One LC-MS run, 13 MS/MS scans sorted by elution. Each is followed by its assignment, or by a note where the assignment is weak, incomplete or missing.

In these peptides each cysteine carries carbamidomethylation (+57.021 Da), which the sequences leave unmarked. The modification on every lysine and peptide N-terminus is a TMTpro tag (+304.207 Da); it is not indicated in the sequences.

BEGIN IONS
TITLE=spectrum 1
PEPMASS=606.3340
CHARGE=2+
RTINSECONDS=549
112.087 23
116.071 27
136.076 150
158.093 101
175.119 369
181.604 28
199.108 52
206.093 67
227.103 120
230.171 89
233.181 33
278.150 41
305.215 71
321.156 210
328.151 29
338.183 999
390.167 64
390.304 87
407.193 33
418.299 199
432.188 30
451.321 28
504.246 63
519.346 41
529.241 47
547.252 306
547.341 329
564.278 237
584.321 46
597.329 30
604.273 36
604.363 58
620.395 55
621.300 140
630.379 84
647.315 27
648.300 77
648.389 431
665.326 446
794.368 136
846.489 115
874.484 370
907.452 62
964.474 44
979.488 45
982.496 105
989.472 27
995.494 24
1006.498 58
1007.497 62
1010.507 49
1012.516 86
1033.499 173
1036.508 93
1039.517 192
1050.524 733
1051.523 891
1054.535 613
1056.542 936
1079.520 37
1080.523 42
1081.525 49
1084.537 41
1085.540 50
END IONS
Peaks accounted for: 175.119 [y1], 338.183 [y2], 564.278 [y4], 665.326 [y5], 794.368 [y6], 418.299 [b1], 547.341 [b2], 648.389 [b3], 874.484 [b5], 158.093 [y1-NH3], 321.156 [y2-NH3], 547.252 [y4-NH3], 647.315 [y5-H2O], 648.300 [y5-NH3], 630.379 [b3-H2O], 390.304 [a1], 519.346 [a2], 620.395 [a3], 846.489 [a5], 597.329 [prec-H2O^2], 199.108 [TP internal], 227.103 [PE internal], 328.151 [ETP internal], 390.167 [PEY internal], 112.087 [R-NH3 immonium], 136.076 [Y immonium], 305.215 [whole tag]
Proposed peptide: LETPEYR
ID confidence: 98%
Next best: n/a
Chemical formula: C48[13C]7H87N11[15N]2O17 | Error: +1.3 ppm | Matched intensity: 50% | Bonds covered: 5 of 6 | Precursor neutral mass: 1210.653 Da | Residues the ladder does not order: P4-E5

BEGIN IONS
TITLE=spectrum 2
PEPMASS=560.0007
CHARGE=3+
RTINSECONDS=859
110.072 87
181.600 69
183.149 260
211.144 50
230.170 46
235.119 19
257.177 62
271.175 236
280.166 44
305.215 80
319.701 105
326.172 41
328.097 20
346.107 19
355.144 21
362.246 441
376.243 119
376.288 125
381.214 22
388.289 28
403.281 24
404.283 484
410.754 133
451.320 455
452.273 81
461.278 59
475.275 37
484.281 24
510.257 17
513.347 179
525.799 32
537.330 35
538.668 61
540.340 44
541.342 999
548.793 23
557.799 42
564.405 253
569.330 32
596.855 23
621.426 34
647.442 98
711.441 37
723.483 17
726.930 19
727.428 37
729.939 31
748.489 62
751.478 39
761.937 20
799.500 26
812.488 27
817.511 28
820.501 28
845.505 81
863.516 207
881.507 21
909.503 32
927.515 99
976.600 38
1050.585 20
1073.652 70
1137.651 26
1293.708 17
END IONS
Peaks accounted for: 451.320 [y1], 564.405 [y2], 711.441 [y3], 812.488 [y4], 927.515 [y5], 1137.651 [y7], 569.330 [y7^2], 404.283 [b1], 541.342 [b2], 271.175 [b2^2], 319.701 [b3^2], 751.478 [b4], 376.243 [b4^2], 484.281 [b6^2], 557.799 [b7^2], 647.442 [y3-CH4SO], 748.489 [y4-CH4SO], 863.516 [y5-CH4SO], 909.503 [y5-H2O], 976.600 [y6-CH4SO], 1073.652 [y7-CH4SO], 537.330 [y7-CH4SO^2], 475.275 [b6-H2O^2], 1050.585 [b7-CH4SO], 548.793 [b7-H2O^2], 376.288 [a1], 513.347 [a2], 723.483 [a4], 538.668 [prec-CH4SO^3], 183.149 [PI-CO internal], 211.144 [PI internal], 235.119 [HP internal], 326.172 [PIS(fo) internal], 110.072 [H immonium], 305.215 [whole tag]
Proposed peptide: VHPIS(fo)TM(ox)IK
ID confidence: 65%
Next best: VHPIST(fo)M(ox)IK, probability 20%
The fragments leave the site open.
Protein: L-lactate dehydrogenase A chain (Ldha, P06151) | Precursor neutral mass: 1676.980 Da

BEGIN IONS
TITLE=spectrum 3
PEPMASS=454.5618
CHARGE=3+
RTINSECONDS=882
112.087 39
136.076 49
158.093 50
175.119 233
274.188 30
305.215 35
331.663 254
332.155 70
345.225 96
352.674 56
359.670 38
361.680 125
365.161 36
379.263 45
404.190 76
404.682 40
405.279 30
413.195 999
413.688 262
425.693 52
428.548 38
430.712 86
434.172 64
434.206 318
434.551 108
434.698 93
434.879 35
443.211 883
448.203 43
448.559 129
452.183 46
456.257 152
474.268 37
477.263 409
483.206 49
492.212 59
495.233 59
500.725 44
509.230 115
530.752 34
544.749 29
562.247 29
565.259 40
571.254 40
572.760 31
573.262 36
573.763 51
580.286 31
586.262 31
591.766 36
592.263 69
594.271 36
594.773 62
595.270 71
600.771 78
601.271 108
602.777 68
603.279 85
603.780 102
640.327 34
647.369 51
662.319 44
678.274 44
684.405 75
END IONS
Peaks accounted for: 175.119 [y1], 274.188 [y2], 345.225 [y3], 361.680 [y6^2], 443.211 [y7^2], 500.725 [y8^2], 477.263 [b2], 640.327 [b3], 158.093 [y1-NH3], 352.674 [y6-H2O^2], 434.206 [y7-H2O^2], 434.698 [y7-NH3^2], 492.212 [y8-NH3^2], 448.559 [prec-H2O^3], 112.087 [R-NH3 immonium], 136.076 [Y immonium], 305.215 [whole tag]
Proposed peptide: GDYPLEAVR + a calcium ion in place of two protons (+37.947 Da) (site open)
ID confidence: 90%
Next best: n/a
Protein: Pyruvate kinase PKM (Pkm, P52480) | Precursor neutral mass: 1360.664 Da

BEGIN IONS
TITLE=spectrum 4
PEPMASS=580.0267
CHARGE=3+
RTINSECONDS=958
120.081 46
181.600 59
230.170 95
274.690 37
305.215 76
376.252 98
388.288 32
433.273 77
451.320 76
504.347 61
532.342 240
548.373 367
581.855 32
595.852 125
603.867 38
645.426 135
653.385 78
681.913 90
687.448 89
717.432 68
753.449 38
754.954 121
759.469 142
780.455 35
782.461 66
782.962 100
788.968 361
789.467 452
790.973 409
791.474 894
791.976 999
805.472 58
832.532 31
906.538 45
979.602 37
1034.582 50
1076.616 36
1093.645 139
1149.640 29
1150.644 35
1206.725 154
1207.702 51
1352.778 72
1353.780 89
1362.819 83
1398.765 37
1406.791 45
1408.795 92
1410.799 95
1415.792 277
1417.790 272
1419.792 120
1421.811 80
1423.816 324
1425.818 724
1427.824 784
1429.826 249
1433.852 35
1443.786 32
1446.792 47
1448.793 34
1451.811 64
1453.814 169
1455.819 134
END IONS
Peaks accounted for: 451.320 [y1], 548.373 [y2], 274.690 [y2^2], 832.532 [y4], 979.602 [y5], 1093.645 [y6], 1206.725 [y7], 603.867 [y7^2], 1362.819 [y9], 681.913 [y9^2], 376.252 [b1], 433.273 [b2], 532.342 [b3], 645.426 [b4], 759.469 [b5], 906.538 [b6], 595.852 [b8^2], 687.448 [y3-NH3], 1076.616 [y6-NH3], 504.347 [a3], 120.081 [F immonium], 305.215 [whole tag]
Proposed peptide: AGVINFQRPK
ID confidence: 99%
Next best: n/a
Chemical formula: C67[13C]14H134N18[15N]4O19 | Error: +2.1 ppm | Matched intensity: 22% | Bonds covered: 8 of 9 | Protein: 26S proteasome non-ATPase regulatory subunit 12 (Psmd12, Q9D8W5) | Precursor neutral mass: 1737.058 Da | Residues the ladder does not order: Q7-R8

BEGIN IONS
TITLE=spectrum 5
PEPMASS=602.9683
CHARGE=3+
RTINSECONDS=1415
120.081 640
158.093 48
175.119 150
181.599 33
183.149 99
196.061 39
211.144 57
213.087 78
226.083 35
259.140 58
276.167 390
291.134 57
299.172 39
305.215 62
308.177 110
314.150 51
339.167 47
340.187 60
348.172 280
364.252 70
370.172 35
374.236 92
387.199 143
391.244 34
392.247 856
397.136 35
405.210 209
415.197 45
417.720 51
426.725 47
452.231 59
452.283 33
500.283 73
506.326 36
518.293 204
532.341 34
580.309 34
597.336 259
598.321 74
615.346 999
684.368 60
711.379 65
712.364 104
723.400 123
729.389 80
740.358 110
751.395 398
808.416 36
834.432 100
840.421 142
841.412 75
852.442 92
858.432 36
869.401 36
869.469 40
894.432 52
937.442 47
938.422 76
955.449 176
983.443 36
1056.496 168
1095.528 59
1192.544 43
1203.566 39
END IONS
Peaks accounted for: 175.119 [y1], 276.167 [y2], 405.210 [y3], 518.293 [y4], 615.346 [y5], 308.177 [y5^2], 729.389 [y6], 858.432 [y7], 955.449 [y8], 1056.496 [y9], 1203.566 [y10], 392.247 [b1], 751.395 [b4], 852.442 [b5], 1192.544 [b8], 158.093 [y1-NH3], 259.140 [y2-NH3], 387.199 [y3-H2O], 500.283 [y4-H2O], 597.336 [y5-H2O], 598.321 [y5-NH3], 299.172 [y5-H2O^2], 711.379 [y6-H2O], 712.364 [y6-NH3], 840.421 [y7-H2O], 841.412 [y7-NH3], 937.442 [y8-H2O], 938.422 [y8-NH3], 834.432 [b5-H2O], 364.252 [a1], 723.400 [a4], 183.149 [PL-CO internal], 211.144 [PL internal], 213.087 [PD internal], 340.187 [PLE internal], 120.081 [F immonium], 305.215 [whole tag]
Proposed peptide: SPDFTN(-nh3)ENPLETR
ID confidence: 75%
Next best: n/a
Precursor neutral mass: 1805.883 Da

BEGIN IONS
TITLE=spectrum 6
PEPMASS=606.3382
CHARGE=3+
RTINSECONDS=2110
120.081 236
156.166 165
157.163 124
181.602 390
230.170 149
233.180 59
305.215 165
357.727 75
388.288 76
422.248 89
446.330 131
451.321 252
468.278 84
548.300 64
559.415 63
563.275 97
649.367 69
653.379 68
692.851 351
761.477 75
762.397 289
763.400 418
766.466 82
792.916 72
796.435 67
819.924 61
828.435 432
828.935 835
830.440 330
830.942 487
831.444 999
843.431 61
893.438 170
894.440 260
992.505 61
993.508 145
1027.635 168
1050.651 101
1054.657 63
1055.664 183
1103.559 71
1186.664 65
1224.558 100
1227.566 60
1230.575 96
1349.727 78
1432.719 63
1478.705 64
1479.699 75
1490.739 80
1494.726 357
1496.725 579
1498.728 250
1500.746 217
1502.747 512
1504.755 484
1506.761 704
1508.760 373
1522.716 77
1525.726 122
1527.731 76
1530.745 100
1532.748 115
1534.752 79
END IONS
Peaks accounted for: no assignments
Proposed peptide: no confident match
Precursor neutral mass: 1815.993 Da

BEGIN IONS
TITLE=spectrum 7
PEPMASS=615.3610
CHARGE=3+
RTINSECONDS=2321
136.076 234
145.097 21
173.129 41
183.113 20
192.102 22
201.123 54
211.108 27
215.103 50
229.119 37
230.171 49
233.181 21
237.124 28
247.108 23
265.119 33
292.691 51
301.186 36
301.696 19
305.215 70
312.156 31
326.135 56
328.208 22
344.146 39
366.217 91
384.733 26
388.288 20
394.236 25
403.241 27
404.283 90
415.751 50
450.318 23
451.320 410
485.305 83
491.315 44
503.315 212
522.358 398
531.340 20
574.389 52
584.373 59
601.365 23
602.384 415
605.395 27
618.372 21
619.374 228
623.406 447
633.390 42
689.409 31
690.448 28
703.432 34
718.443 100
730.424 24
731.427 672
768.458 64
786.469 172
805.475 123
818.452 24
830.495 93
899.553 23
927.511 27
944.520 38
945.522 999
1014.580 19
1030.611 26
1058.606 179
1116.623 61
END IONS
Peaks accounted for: 451.320 [y1], 522.358 [y2], 623.406 [y3], 786.469 [y4], 899.553 [y5], 1014.580 [y6], 503.315 [b2], 602.384 [b3], 731.427 [b4], 830.495 [b5], 945.522 [b6], 1058.606 [b7], 605.395 [y3-H2O], 768.458 [y4-H2O], 384.733 [y4-H2O^2], 485.305 [b2-H2O], 584.373 [b3-H2O], 927.511 [b6-H2O], 574.389 [a3], 703.432 [a4], 1030.611 [a7], 173.129 [TV-CO internal], 183.113 [TV-H2O internal], 201.123 [TV internal], 211.108 [VE-H2O internal], 215.103 [VD internal], 229.119 [VE internal], 237.124 [YT-CO internal], 247.108 [YT-H2O internal], 265.119 [YT internal], 326.135 [EVD-H2O internal], 344.146 [EVD internal], 136.076 [Y immonium], 305.215 [whole tag]
Proposed peptide: PTVEVDLYTAK
ID confidence: 99%
Next best: n/a
Chemical formula: C72[13C]14H140N14[15N]4O25 | Error: +1.3 ppm | Matched intensity: 79% | Bonds covered: 9 of 10 | Precursor neutral mass: 1843.061 Da | Residues the ladder does not order: P1-T2

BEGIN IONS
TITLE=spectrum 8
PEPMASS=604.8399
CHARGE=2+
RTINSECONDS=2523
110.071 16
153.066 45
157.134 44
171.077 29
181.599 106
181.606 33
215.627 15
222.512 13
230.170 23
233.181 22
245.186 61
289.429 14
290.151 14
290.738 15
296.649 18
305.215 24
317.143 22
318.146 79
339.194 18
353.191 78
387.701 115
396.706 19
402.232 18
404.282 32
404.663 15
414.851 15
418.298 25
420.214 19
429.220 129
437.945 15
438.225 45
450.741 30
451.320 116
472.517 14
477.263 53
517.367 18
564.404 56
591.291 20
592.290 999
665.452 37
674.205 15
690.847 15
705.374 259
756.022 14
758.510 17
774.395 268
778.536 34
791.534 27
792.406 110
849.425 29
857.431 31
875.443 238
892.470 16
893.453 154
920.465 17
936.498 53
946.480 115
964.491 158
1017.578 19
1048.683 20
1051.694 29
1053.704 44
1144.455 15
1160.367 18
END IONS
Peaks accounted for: 245.186 [y2], 477.263 [b2], 592.290 [b3], 705.374 [b4], 792.406 [b5], 893.453 [b6], 964.491 [b7], 774.395 [b5-H2O], 875.443 [b6-H2O], 946.480 [b7-H2O], 936.498 [a7], 305.215 [whole tag]
Proposed peptide: GDDLSTAIL
ID confidence: 99%
Next best: n/a
Chemical formula: C46[13C]7H90N10[15N]2O19 | Error: +2.6 ppm | Matched intensity: 59% | Bonds covered: 6 of 8 | Protein: Transitional endoplasmic reticulum ATPase (Vcp, Q01853) | Precursor neutral mass: 1207.665 Da | Residues the ladder does not order: G1-D2

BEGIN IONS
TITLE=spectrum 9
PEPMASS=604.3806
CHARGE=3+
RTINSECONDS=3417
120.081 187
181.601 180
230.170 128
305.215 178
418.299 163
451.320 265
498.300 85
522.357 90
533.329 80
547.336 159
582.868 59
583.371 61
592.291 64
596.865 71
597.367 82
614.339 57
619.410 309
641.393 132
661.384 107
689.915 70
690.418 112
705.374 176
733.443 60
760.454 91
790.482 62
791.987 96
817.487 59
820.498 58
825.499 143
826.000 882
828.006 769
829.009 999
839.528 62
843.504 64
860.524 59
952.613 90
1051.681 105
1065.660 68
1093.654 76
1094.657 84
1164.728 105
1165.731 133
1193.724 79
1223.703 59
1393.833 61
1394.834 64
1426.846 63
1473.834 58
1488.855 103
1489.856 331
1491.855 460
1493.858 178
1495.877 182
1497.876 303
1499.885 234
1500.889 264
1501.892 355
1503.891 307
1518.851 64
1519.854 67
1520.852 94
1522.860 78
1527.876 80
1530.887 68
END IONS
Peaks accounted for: no assignments
Proposed peptide: no confident match
Precursor neutral mass: 1810.120 Da

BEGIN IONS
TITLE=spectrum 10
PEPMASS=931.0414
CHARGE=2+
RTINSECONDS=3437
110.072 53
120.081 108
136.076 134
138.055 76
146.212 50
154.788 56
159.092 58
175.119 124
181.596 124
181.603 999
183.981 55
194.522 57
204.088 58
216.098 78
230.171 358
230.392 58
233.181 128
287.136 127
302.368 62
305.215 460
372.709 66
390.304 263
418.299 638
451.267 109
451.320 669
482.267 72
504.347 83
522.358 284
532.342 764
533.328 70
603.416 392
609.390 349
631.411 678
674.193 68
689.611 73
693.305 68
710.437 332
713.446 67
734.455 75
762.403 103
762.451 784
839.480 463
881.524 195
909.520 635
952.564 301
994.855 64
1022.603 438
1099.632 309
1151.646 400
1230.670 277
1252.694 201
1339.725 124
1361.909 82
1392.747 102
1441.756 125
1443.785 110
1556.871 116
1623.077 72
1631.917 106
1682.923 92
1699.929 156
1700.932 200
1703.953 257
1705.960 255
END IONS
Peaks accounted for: 451.320 [y1], 522.358 [y2], 609.390 [y3], 710.437 [y4], 839.480 [y5], 952.564 [y6], 1099.632 [y7], 1230.670 [y8], 1443.785 [y10], 418.299 [b1], 532.342 [b2], 631.411 [b3], 762.451 [b4], 909.520 [b5], 1022.603 [b6], 1151.646 [b7], 1252.694 [b8], 1339.725 [b9], 1392.747 [b10-H2O], 390.304 [a1], 504.347 [a2], 603.416 [a3], 734.455 [a4], 881.524 [a5], 120.081 [F immonium], 305.215 [whole tag]
Proposed peptide: LNVMFIETSAK
ID confidence: 99%
Next best: n/a
Chemical formula: C72[13C]14H143N15[15N]4O23S | Error: +0.3 ppm | Matched intensity: 66% | Bonds covered: 10 of 10 | Protein: Ras-related protein Rab-6A (Rab6a, P35279) | Precursor neutral mass: 1860.068 Da | Residues the ladder does not order: none

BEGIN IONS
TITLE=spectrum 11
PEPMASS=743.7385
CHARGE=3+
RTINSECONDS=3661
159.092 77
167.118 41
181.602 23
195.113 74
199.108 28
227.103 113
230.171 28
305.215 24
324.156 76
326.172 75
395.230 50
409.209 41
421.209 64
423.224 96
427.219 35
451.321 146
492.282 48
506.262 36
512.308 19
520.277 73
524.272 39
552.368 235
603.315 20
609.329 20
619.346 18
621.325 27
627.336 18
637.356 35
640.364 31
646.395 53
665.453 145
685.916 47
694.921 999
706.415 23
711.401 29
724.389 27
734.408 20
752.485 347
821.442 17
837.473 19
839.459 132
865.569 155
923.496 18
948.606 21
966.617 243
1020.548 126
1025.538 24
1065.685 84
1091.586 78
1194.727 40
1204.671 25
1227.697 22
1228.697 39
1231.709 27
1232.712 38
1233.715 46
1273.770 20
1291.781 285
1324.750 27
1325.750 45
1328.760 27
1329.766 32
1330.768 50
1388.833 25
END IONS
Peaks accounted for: 923.496 [y8], 1020.548 [y9], 1091.586 [y10], 1204.671 [y11], 640.364 [b3], 711.401 [b4], 839.459 [b5], 1025.538 [b6], 821.442 [b5-H2O], 159.092 [W immonium], 305.215 [whole tag]
Proposed peptide: SFTAQWIAPSVQLTGYR
ID confidence: 90%
Next best: n/a
Chemical formula: C97[13C]7H158N24[15N]2O28 | Error: +1.0 ppm | Matched intensity: 12% | Bonds covered: 7 of 16 | Precursor neutral mass: 2228.194 Da | Residues the ladder does not order: S1-T3, S10-R17

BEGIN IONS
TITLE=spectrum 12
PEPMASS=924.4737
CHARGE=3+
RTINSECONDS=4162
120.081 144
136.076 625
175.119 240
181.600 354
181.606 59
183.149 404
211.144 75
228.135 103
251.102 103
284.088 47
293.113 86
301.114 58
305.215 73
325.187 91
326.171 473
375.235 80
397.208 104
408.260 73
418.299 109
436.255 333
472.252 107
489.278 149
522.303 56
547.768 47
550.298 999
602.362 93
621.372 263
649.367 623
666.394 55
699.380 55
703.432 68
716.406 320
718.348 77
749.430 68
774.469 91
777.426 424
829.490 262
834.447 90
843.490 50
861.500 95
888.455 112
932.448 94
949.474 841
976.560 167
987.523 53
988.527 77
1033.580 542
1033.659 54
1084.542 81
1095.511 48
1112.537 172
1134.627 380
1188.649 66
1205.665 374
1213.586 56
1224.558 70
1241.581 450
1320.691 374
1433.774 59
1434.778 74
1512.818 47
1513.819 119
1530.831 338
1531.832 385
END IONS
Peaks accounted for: 175.119 [y1], 375.235 [y3], 489.278 [y4], 602.362 [y5], 716.406 [y6], 829.490 [y7], 976.560 [y8], 1033.580 [y9], 1134.627 [y10], 1205.665 [y11], 1320.691 [y12], 1433.774 [y13], 1530.831 [y14], 436.255 [b1], 550.298 [b2], 649.367 [b3], 777.426 [b4], 834.447 [b5], 949.474 [b6], 1112.537 [b7], 1241.581 [b8], 472.252 [y4-NH3], 699.380 [y6-NH3], 1188.649 [y11-NH3], 1512.818 [y14-H2O], 932.448 [b6-NH3], 1095.511 [b7-NH3], 1224.558 [b8-NH3], 408.260 [a1], 522.303 [a2], 621.372 [a3], 749.430 [a4], 1084.542 [a7], 1213.586 [a8], 183.149 [PI-CO internal], 211.144 [PI internal], 228.135 [VQ internal], 293.113 [YE internal], 301.114 [QGD internal], 326.171 [PID internal], 397.208 [PIDA internal], 120.081 [F immonium], 136.076 [Y immonium], 305.215 [whole tag], 1434.778 [y13 13C], 1531.832 [y14 13C]
Proposed peptide: MNVQGDYEPIDATGFININSLR
ID confidence: 99%
Next best: n/a
Chemical formula: C115[13C]7H192N30[15N]2O39S | Error: +2.6 ppm | Matched intensity: 87% | Bonds covered: 20 of 21 | Protein: Argininosuccinate synthase (Ass1, P16460) | Precursor neutral mass: 2770.399 Da | Residues the ladder does not order: S20-L21

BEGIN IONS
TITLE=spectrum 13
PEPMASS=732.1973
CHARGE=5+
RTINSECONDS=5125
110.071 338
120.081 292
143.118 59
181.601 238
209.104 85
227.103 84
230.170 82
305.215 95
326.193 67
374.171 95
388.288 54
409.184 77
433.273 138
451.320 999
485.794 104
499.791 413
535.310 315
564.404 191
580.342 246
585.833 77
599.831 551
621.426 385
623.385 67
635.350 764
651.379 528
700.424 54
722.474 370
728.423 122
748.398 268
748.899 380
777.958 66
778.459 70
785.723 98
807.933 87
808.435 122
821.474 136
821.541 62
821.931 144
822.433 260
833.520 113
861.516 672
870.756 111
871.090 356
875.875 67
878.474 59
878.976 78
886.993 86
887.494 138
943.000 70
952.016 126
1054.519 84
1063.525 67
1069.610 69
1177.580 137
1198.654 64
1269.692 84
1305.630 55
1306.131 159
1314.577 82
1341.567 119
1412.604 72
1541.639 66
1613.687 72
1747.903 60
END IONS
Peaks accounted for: 451.320 [y1], 564.404 [y2], 621.426 [y3], 722.474 [y4], 821.541 [y5], 728.423 [y10^2], 777.958 [y11^2], 821.474 [y12^2], 886.993 [y13^2], 433.273 [b1], 580.342 [b2], 651.379 [b3], 861.516 [b5], 499.791 [b6^2], 1069.610 [b7], 535.310 [b7^2], 1198.654 [b8], 599.831 [b8^2], 1269.692 [b9], 635.350 [b9^2], 748.398 [b11^2], 821.931 [b12^2], 878.474 [b13^2], 943.000 [b14^2], 1305.630 [b20^2], 623.385 [a3], 833.520 [a5], 209.104 [HA internal], 227.103 [PE internal], 374.171 [PEF internal], 409.184 [HAEA internal], 110.071 [H immonium], 120.081 [F immonium], 305.215 [whole tag], 748.899 [b11^2 13C], 778.459 [y11^2 13C], 822.433 [b12^2 13C], 878.976 [b13^2 13C], 887.494 [y13^2 13C], 1306.131 [b20^2 13C]
Proposed peptide: QFAPIHAEAPEFIEMSVEQEILVTGIK, carrying a sodium ion in place of a proton (+21.982 Da) at an undetermined site
ID confidence: 90%
Next best: n/a
Protein: ATP synthase F(1) complex catalytic subunit beta, mitochondrial (Atp5f1b, P56480) | Precursor neutral mass: 3655.950 Da

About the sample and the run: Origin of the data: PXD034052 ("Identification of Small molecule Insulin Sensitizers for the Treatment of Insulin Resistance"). Species sampled: Mus musculus. Sample details: multiplex: pooled TMTpro-16plex channels of mixed experimental conditions. Cleaved with trypsin. Data were collected with HCD fragmentation on Orbitrap Eclipse.